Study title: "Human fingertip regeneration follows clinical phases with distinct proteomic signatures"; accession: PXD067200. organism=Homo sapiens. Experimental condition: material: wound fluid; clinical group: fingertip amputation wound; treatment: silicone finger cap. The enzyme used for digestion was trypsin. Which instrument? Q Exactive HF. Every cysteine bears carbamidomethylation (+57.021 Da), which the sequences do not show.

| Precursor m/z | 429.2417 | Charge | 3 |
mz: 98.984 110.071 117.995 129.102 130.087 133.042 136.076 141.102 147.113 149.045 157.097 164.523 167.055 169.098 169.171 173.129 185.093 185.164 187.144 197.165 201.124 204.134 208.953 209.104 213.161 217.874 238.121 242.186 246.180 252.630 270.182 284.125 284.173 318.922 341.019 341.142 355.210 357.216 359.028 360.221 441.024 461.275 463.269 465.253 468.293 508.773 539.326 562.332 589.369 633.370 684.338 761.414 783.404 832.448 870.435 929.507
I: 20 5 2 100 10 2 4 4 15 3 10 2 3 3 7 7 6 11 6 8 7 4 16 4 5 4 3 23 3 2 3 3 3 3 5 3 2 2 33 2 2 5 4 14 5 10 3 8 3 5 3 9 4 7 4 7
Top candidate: K[+27.9949]LSSSSSALLHK
Match confidence: less likely
Alternatives: [+27.9949]-KLSSSSSALLHK, less likely
Same sequence; the site is what is uncertain.
Precursor neutral mass: 1284.703 Da
Labelled peaks for the first candidate: 110.07 [Imm-H]; 129.10 [a1]; 130.09 [y1-NH3]; 147.11 [y1]; 173.13 [int. LS-CO]; 201.12 [int. LS]; 242.19 [a2]; 270.18 [b2]; 284.17 [y2]; 357.22 [b3]; 465.25 [y9++]; 508.77 [y10++]; 929.51 [y9]